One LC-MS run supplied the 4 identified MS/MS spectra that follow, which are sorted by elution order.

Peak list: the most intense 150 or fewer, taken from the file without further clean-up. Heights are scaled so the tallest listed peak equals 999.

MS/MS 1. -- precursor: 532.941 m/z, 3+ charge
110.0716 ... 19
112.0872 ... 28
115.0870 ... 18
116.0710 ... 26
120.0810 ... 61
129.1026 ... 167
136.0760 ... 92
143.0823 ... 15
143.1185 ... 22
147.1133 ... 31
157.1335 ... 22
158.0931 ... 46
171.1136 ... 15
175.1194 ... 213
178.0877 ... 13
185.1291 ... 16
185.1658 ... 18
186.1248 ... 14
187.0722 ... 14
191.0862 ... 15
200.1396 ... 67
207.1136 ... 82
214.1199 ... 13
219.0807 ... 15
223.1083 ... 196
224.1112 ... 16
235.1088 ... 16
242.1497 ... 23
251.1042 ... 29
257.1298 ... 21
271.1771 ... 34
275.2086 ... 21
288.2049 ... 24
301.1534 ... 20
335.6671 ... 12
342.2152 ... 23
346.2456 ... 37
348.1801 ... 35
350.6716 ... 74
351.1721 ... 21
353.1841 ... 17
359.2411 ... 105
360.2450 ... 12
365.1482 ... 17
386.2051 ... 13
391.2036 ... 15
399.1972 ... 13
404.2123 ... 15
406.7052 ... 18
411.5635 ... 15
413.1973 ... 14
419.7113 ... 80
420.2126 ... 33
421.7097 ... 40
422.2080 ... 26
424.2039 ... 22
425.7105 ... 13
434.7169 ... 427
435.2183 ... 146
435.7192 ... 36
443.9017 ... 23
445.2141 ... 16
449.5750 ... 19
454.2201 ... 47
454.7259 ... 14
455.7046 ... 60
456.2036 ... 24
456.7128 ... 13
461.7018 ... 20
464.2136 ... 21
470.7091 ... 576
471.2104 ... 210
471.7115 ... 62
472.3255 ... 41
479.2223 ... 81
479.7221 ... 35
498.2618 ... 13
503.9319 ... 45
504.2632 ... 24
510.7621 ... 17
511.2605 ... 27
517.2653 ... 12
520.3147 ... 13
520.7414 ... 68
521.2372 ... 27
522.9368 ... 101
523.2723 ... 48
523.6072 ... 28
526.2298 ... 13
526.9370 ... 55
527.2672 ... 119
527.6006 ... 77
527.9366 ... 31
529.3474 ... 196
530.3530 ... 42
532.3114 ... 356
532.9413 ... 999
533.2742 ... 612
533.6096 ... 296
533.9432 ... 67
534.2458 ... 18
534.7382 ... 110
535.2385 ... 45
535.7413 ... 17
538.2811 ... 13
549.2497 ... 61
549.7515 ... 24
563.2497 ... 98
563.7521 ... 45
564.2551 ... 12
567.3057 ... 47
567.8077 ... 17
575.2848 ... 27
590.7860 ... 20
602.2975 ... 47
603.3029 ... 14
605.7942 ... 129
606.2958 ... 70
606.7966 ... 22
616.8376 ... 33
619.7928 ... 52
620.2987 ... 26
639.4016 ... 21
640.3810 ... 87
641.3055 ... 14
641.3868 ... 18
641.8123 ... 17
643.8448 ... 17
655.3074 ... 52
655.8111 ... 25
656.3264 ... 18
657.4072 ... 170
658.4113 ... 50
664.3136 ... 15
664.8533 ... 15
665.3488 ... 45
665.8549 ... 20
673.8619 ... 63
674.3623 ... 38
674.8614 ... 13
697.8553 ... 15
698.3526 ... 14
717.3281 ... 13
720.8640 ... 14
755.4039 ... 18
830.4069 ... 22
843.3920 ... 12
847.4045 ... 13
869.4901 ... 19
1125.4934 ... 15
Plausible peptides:
- SYNVLIPDQGIALR and a calcium ion in place of two protons (+37.947 Da), position not fixed by the fragments (90%)
Fragment assignments: y1 at 175.1194, y2 at 288.2049, y3 at 359.2411, y4 at 472.3255, y5 at 529.3474, y6 at 657.4072, y8^2 at 454.2201, y9^2 at 510.7621, y10^2 at 567.3057, y11^2 at 616.8376, y11^3 at 411.5635, y12^2 at 673.8619, y12^3 at 449.5750, y13^3 at 503.9319, b2 at 251.1042, b3 at 365.1482, b4 at 464.2136, b10 at 1125.4934, y1-NH3 at 158.0931, y2-NH3 at 271.1771, y3-NH3 at 342.2152, y6-NH3 at 640.3810, y8-H2O^2 at 445.2141, y12-H2O^2 at 664.8533, y12-NH3^2 at 665.3488, a2 at 223.1083, precursor-H2O^3 at 526.9370, precursor-NH3^3 at 527.2672, precursor^3 at 532.9413, internal GIA at 242.1497, R-NH3 immonium at 112.0872, Y immonium at 136.0760, a2 M+1 at 224.1112, y3 M+1 at 360.2450, y8^2 M+1 at 454.7259, y13^3 M+1 at 504.2632, precursor-NH3^3 M+1 at 527.6006, precursor-NH3^3 M+2 at 527.9366, y5 M+1 at 530.3530, precursor^3 M+1 at 533.2742, precursor^3 M+2 at 533.6096, precursor^3 M+3 at 533.9432, y10^2 M+1 at 567.8077, y6-NH3 M+1 at 641.3868, y6 M+1 at 658.4113, y12-NH3^2 M+1 at 665.8549, y12^2 M+1 at 674.3623, y12^2 M+2 at 674.8614

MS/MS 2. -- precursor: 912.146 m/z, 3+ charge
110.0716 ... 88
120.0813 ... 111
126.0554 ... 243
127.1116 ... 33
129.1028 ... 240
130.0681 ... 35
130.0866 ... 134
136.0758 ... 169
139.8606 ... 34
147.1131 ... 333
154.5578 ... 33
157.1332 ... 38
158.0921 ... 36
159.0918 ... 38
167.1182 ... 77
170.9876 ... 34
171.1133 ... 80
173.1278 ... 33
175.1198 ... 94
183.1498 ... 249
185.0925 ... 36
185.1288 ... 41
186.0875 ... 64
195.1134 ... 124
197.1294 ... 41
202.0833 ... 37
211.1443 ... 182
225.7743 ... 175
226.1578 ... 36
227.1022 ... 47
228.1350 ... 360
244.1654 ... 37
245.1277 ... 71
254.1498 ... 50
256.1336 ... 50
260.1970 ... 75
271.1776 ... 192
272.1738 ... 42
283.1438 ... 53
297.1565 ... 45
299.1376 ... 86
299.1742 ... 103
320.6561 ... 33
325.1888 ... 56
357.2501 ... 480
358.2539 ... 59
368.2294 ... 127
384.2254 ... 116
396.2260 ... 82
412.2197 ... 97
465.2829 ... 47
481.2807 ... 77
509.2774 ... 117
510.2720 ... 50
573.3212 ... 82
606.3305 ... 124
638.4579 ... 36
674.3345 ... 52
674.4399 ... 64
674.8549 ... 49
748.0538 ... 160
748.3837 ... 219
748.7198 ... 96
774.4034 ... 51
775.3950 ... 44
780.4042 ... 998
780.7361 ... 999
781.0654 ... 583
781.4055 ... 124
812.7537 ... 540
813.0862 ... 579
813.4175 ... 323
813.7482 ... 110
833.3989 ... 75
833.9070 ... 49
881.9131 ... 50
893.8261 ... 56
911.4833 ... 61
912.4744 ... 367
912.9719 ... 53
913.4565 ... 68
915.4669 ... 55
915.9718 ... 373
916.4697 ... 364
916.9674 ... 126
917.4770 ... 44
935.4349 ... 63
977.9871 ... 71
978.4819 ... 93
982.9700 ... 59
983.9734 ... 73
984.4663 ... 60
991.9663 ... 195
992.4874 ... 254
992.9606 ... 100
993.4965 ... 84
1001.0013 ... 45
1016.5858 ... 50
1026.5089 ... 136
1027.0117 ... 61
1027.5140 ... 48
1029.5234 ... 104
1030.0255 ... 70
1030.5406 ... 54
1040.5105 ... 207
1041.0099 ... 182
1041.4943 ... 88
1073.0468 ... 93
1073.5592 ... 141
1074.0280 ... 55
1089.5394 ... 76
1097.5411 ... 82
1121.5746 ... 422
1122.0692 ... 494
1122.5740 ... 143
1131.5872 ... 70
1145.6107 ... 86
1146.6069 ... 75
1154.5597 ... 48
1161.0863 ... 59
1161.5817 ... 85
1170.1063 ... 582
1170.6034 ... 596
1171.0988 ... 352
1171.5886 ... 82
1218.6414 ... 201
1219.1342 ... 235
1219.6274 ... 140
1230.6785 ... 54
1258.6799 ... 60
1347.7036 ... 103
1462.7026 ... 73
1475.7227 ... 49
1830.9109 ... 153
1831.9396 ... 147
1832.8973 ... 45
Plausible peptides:
- IGGAPPPSGGLPGTLN(deam)SDEARDFGLPLK (85%)
Monoisotopic mass: 2733.3974 Da
Matched intensity: 42%
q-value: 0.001
Fragment assignments: y1 at 147.1131, y2 at 260.1970, y3 at 357.2501, y9 at 1016.5858, y10 at 1145.6107, y10^2 at 573.3212, y12 at 1347.7036, y13 at 1462.7026, y17 at 1830.9109, y17^2 at 915.9718, y19^2 at 1001.0013, y20^2 at 1029.5234, y21^2 at 1073.0468, y22^2 at 1121.5746, y23^2 at 1170.1063, y24^2 at 1218.6414, b2 at 171.1133, b3 at 228.1350, b4 at 299.1742, b5 at 396.2260, y1-H2O at 129.1028, y1-NH3 at 130.0866, y19-NH3^2 at 992.4874, y23-H2O^2 at 1161.0863, a4 at 271.1776, a5 at 368.2294, internal GGA at 186.0875, internal SGG at 202.0833, internal PSGG at 299.1376, internal GGLP at 325.1888, internal PSGGL at 412.2197, F immonium at 120.0813, y3 M+1 at 358.2539, y17^2 M+1 at 916.4697, y17^2 M+2 at 916.9674, y17^2 M+3 at 917.4770, y20^2 M+1 at 1030.0255, y22^2 M+1 at 1122.0692, y22^2 M+2 at 1122.5740, y10 M+1 at 1146.6069, y23-H2O^2 M+1 at 1161.5817, y23^2 M+1 at 1170.6034, y23^2 M+2 at 1171.0988, y24^2 M+1 at 1219.1342, y24^2 M+2 at 1219.6274

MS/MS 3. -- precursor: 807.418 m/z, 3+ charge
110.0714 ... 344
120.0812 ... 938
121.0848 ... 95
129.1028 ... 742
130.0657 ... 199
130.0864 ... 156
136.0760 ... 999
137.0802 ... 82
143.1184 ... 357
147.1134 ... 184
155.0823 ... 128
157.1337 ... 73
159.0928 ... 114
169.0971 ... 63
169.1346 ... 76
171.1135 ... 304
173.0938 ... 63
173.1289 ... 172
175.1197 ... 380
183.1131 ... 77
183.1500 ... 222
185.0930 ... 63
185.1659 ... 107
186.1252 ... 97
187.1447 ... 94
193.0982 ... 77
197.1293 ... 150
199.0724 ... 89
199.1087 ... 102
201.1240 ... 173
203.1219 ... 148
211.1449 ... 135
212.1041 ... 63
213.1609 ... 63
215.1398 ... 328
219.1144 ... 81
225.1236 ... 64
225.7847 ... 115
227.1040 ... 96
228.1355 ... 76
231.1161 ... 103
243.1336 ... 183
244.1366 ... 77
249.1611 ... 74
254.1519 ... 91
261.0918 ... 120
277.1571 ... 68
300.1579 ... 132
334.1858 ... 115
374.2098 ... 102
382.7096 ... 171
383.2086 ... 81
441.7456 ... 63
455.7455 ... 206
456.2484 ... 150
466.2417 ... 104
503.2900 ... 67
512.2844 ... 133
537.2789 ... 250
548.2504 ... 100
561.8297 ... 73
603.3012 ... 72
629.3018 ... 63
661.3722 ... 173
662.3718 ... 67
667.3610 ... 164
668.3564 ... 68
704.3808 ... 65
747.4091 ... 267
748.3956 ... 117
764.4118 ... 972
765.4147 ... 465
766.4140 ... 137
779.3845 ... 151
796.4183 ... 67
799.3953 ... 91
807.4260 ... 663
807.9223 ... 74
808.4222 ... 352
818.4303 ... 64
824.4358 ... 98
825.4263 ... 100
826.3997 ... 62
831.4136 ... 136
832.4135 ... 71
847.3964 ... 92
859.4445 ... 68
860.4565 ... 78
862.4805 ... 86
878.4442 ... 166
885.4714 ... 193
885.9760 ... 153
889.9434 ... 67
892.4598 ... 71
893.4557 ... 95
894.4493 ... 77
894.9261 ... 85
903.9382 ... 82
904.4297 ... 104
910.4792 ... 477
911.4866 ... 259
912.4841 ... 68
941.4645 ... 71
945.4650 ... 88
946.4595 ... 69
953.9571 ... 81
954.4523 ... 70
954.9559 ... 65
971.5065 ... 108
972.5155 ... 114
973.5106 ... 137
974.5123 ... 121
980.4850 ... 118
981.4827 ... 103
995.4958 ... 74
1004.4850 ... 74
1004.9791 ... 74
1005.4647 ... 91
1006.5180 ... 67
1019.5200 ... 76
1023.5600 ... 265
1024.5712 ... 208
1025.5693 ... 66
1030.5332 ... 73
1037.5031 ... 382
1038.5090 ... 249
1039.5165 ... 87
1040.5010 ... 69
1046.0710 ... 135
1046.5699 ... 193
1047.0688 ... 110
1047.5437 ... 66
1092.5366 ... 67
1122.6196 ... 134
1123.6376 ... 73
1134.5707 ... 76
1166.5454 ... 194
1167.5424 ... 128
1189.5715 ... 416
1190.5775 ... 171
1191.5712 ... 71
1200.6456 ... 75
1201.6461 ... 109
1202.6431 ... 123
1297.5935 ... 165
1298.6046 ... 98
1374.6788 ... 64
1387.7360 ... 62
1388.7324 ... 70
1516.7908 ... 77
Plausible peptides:
- LSHQAPIYIVMEGSEPPFFTR as its M+1 isotope (90%)
Monoisotopic mass: 2418.2042 Da
Matched intensity: 49%
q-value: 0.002
Fragment assignments: y1 at 175.1197, y5 at 667.3610, y5^2 at 334.1858, y6 at 764.4118, y6^2 at 382.7096, y7 at 893.4557, y8 at 980.4850, y9 at 1037.5031, y10 at 1166.5454, y11 at 1297.5935, b2 at 201.1240, b4 at 466.2417, b5 at 537.2789, b7 at 747.4091, b7^2 at 374.2098, b8 at 910.4792, b8^2 at 455.7455, b9 at 1023.5600, b9^2 at 512.2844, b10 at 1122.6196, b10^2 at 561.8297, b2-H2O at 183.1131, b8-H2O at 892.4598, b9-H2O^2 at 503.2900, a2 at 173.1289, internal AP at 169.0971, internal PI-CO at 183.1500, internal IV-CO at 185.1659, internal EP-CO at 199.1087, internal VM-CO at 203.1219, internal PI at 211.1449, internal IV at 213.1609, internal EP at 227.1040, internal VM at 231.1161, internal IY-CO at 249.1611, internal ME at 261.0918, internal IY at 277.1571, H immonium at 110.0714, F immonium at 120.0812, Y immonium at 136.0760, F immonium M+1 at 121.0848, Y immonium M+1 at 137.0802, y6^2 M+1 at 383.2086, b8^2 M+1 at 456.2484, y6 M+1 at 765.4147, y6 M+2 at 766.4140, b8 M+1 at 911.4866, b8 M+2 at 912.4841, y8 M+1 at 981.4827, b9 M+1 at 1024.5712, b9 M+2 at 1025.5693, y9 M+1 at 1038.5090, y9 M+2 at 1039.5165, y10 M+1 at 1167.5424, y11 M+1 at 1298.6046

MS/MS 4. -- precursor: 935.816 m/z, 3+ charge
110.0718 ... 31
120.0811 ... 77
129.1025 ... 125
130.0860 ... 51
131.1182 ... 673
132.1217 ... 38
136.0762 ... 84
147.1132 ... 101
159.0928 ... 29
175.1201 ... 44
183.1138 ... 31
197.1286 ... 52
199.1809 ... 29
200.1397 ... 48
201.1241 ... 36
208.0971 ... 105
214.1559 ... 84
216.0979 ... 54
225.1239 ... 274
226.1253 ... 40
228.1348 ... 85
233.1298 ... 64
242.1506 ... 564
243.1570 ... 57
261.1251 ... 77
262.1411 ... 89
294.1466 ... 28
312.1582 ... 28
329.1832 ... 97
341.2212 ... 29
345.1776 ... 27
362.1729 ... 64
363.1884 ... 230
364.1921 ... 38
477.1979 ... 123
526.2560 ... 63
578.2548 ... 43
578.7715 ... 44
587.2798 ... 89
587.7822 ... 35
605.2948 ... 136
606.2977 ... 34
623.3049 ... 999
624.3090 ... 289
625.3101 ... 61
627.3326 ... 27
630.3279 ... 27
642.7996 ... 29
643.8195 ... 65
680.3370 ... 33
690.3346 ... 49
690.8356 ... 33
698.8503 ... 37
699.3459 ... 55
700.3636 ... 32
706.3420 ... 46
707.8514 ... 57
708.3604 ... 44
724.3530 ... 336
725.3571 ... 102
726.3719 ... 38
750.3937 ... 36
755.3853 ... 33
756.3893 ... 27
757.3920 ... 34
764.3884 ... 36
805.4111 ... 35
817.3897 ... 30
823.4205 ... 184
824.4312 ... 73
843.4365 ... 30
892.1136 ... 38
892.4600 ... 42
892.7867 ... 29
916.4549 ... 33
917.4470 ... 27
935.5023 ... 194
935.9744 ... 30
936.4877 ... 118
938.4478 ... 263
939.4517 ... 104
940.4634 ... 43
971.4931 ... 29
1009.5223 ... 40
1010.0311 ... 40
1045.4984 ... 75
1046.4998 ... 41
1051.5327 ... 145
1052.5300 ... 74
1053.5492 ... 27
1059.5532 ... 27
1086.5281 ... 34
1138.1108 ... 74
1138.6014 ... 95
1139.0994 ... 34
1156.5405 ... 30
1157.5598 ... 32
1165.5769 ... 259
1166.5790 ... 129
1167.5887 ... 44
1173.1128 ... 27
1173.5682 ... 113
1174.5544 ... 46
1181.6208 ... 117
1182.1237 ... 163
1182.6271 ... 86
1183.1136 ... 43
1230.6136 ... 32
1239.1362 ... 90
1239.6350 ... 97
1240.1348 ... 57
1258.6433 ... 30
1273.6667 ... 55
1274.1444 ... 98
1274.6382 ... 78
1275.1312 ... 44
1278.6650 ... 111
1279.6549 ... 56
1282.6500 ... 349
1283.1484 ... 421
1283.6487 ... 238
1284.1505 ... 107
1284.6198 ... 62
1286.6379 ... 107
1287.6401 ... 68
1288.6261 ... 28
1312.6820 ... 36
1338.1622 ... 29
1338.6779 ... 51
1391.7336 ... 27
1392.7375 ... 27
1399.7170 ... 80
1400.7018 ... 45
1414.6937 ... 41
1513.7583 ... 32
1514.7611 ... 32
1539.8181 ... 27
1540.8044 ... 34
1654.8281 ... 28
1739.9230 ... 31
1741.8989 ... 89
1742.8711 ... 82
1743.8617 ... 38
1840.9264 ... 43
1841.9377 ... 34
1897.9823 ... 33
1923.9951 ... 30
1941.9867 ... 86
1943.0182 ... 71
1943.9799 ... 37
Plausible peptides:
- LQSDSGTVNRVEQLLNLDVTPYTDK (99%)
Monoisotopic mass: 2804.4192 Da
Matched intensity: 67%
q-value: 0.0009
Fragment assignments: y1 at 147.1132, y2 at 262.1411, y3 at 363.1884, y4 at 526.2560, y5 at 623.3049, y5^2 at 312.1582, y6 at 724.3530, y7 at 823.4205, y8 at 938.4478, y9 at 1051.5327, y10 at 1165.5769, y11 at 1278.6650, y12 at 1391.7336, y20^2 at 1138.1108, y21^2 at 1181.6208, y22^2 at 1239.1362, y23^2 at 1282.6500, b2 at 242.1506, b3 at 329.1832, b12 at 1286.6379, b12^2 at 643.8195, b13 at 1414.6937, b13^2 at 707.8514, b14^2 at 764.3884, y1-H2O at 129.1025, y1-NH3 at 130.0860, y3-H2O at 345.1776, y5-H2O at 605.2948, y6-H2O at 706.3420, y7-H2O at 805.4111, y22-NH3^2 at 1230.6136, y23-NH3^2 at 1274.1444, y24-NH3^2 at 1338.1622, b2-NH3 at 225.1239, b13-H2O^2 at 698.8503, b14-H2O^2 at 755.3853, a2 at 214.1559, a12 at 1258.6433, internal TV-H2O at 183.1138, internal LN-CO at 200.1397, internal TV at 201.1241, internal QS at 216.0979, internal LN at 228.1348, internal PY-CO at 233.1298, internal PY at 261.1251, internal LLN at 341.2212, internal TPY at 362.1729, internal PYTD at 477.1979, Y immonium at 136.0762, b2-NH3 M+1 at 226.1253, y3 M+1 at 364.1921, y5-H2O M+1 at 606.2977, y5 M+1 at 624.3090, y5 M+2 at 625.3101, b13-H2O^2 M+1 at 699.3459, y6 M+1 at 725.3571, y7 M+1 at 824.4312, y8 M+1 at 939.4517, y8 M+2 at 940.4634, y9 M+1 at 1052.5300, y10 M+1 at 1166.5790, y10 M+2 at 1167.5887, y21^2 M+1 at 1182.1237, y21^2 M+2 at 1182.6271, y22^2 M+1 at 1239.6350, y22^2 M+2 at 1240.1348, y23-NH3^2 M+1 at 1274.6382, y23-NH3^2 M+2 at 1275.1312, y23^2 M+1 at 1283.1484, y23^2 M+2 at 1283.6487, y23^2 M+3 at 1284.1505, b12 M+1 at 1287.6401, y12 M+1 at 1392.7375

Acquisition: The protease here was trypsin. Precursors were fragmented using HCD.